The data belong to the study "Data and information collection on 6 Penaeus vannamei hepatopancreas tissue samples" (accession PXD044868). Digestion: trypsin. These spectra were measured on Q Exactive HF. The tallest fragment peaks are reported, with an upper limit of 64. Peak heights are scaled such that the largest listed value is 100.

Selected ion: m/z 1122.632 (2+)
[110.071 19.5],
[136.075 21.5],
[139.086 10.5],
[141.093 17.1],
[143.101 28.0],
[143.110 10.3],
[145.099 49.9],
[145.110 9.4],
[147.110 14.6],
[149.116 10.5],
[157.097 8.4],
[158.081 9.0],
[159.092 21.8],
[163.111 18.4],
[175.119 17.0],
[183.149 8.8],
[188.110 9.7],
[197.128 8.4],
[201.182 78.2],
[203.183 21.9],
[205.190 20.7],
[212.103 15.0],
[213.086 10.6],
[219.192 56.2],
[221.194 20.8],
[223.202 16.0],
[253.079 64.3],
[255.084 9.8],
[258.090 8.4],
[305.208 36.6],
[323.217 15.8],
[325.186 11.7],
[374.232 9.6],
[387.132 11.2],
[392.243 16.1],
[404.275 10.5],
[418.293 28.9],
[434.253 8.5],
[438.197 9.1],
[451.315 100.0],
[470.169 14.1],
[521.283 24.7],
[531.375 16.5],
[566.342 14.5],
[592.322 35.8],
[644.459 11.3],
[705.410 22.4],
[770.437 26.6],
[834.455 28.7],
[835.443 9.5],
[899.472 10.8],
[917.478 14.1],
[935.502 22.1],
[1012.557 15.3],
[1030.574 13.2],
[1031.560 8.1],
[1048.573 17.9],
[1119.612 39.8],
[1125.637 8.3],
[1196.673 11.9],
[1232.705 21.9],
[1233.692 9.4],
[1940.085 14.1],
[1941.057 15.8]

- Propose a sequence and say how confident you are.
  [iTRAQ8plex]-SEALETLAILEGFDK[iTRAQ8plex] [high, 99%]

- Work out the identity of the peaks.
    451.315 y1
  566.342 y2
  770.437 y4
  899.472 y5
  1012.557 y6
  1125.637 y7
  1196.673 y8
  392.243 b1
  521.283 b2
  592.322 b3
  705.410 b4
  834.455 b5
  935.502 b6
  1048.573 b7
  1119.612 b8
  1232.705 b9
  917.478 b6-H2O
  1030.574 b7-H2O

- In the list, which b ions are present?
  b1, b2, b3, b4, b5, b6, b7, b8 and b9.

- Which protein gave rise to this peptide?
  Laminin subunit gamma-1 (C7M84_012048, A0A3R7NXU5), residues 1033 to 1047.

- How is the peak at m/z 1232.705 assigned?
  The peak at m/z 1232.705 is assigned to b9, which represents the first 9 residues (SEALETLAI), charge 1+.

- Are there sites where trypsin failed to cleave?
  No site was missed.